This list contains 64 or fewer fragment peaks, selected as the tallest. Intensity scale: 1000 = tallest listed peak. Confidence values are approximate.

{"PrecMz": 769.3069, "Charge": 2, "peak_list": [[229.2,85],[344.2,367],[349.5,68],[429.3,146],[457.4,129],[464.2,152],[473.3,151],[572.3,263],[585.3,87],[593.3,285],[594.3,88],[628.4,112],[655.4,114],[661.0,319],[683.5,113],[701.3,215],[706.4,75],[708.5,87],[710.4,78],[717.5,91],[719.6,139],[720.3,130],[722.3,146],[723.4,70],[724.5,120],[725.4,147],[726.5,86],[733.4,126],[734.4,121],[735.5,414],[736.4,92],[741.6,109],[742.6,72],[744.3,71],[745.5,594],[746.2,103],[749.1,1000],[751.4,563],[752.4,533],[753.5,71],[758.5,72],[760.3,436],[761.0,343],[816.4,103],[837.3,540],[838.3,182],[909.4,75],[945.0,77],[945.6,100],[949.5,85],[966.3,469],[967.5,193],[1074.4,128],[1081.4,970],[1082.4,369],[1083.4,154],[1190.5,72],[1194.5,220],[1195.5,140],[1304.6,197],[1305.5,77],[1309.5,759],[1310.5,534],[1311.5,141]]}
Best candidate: VEDLDEDEEDDSK (99%)
Modifications: none
Monoisotopic mass: 1536.5951 Da
Precursor error: +2.7 ppm
Bond coverage: 9 of 12
Observed mass: 1536.599 Da
Order not fixed by the main ion series: V1-E2, S12-K13
Fragment assignments:
m/z 1081.4: y(9)
m/z 1309.5: y(11)
m/z 837.3: y(7)
m/z 1310.5: y(11) 13C
m/z 966.3: y(8)
m/z 760.3: prec-H2O++
m/z 1082.4: y(9) 13C
m/z 344.2: b(3)
m/z 593.3: y(5)
m/z 572.3: b(5)
m/z 1194.5: y(10)
m/z 701.3: b(6)
m/z 1304.6: b(11)
m/z 967.5: y(8) 13C
m/z 838.3: y(7) 13C
m/z 464.2: y(4)
m/z 429.3: a(4)
m/z 722.3: y(6)
m/z 1195.5: y(10) 13C
m/z 457.4: b(4)
m/z 1074.4: b(9)
m/z 655.4: y(11)++
m/z 816.4: b(7)
m/z 594.3: y(5) 13C
m/z 229.2: b(2)
m/z 1305.5: b(11) 13C
m/z 723.4: y(6) 13C

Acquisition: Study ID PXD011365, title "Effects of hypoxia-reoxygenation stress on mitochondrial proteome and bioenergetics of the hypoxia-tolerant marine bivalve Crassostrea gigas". Taxonomy: Magallana gigas. Conditions of this sample: material: gill mitochondria; extract: phosphoprotein-enriched mitochondrial proteins. Digest: trypsin. The fragment scans are low resolution (about ±0.5 m/z).